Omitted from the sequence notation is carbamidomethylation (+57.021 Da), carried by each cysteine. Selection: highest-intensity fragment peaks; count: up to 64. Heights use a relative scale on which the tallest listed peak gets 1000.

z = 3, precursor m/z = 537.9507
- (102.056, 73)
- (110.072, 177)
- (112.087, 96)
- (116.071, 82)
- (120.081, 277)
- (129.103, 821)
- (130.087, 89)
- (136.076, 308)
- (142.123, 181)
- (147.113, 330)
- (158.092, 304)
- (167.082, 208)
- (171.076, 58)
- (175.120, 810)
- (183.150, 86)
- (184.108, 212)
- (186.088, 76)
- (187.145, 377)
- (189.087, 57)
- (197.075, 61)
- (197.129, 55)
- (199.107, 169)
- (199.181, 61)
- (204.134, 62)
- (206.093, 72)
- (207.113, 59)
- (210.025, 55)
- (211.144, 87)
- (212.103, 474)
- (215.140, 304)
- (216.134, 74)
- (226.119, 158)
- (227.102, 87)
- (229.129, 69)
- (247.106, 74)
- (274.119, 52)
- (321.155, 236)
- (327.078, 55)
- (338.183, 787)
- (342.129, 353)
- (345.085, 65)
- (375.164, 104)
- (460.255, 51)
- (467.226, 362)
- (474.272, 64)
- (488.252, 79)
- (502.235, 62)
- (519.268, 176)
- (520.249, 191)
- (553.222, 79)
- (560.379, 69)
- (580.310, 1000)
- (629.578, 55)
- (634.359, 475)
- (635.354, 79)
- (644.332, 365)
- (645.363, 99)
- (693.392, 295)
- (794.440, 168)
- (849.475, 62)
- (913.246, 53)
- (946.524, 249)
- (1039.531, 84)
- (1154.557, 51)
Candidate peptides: {"IPNPEDPSKPNYLK": "fairly high, 90%"}
Formula: C73H114N18O23
Precursor error: -0.1 ppm
Cleavages seen: 6 of 13
Observed mass: 1610.830 Da
Assignments:
- 102.056: Imm-E
- 129.103: y1-H2O
- 130.087: y1-NH3
- 136.076: Imm-Y
- 147.113: y1
- 183.150: a2
- 211.144: b2
- 634.359: y5
- 644.332: y11++
- 849.475: y7
- 946.524: y8
Likely interfering peptide: ITNKDGSTTIIEYR [z=3] - y1 175.120, b2 215.140, y2 338.183, y3 467.226, y4 580.310, y5 693.392, y6 794.440

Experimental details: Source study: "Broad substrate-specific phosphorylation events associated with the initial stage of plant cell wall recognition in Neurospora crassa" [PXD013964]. Sample species: Neurospora crassa. Experimental condition: strain: FGSC 2489; genotype: wild type; medium: Vogel's salts, pre-grown on 2% sucrose; treatment: D-galacturonic acid + L-rhamnose; dose: 1 mM each; time: 2 minute. Proteins were proteolysed with trypsin. Data were collected on Q Exactive.